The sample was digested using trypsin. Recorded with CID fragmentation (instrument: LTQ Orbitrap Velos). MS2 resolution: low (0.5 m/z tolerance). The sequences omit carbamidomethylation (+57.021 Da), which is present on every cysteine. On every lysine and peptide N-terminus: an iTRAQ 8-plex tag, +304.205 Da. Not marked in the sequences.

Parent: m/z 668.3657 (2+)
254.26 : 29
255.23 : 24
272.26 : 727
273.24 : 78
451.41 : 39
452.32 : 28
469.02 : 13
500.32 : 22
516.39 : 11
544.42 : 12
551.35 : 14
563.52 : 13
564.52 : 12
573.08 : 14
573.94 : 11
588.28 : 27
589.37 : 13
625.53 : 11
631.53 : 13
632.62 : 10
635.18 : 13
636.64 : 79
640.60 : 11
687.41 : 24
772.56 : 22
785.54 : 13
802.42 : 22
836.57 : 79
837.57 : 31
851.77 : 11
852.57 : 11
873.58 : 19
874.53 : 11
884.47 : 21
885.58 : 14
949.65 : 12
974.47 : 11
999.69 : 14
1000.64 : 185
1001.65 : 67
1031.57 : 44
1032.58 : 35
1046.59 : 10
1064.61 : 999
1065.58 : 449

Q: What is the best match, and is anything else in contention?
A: {"M[Oxidation]VGLDIDPR": 0.98}

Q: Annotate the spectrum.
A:
mz,ion
272.26,y2
500.32,y4
884.47,y8
452.32,b1
836.57,b5
1064.61,b7
254.26,y2-H2O
837.57,b5 isotope
885.58,y8 isotope
1065.58,b7 isotope

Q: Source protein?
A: RNA methyltransferase (Mepce, G3V656, Rattus norvegicus), residues 441 to 449.

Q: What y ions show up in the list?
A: y2, y4 and y8.

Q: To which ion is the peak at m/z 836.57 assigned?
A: You are looking at b5 at m/z 836.57, which corresponds to the first 5 residues (MVGLD), charge 1+.

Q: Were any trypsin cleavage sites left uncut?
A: No.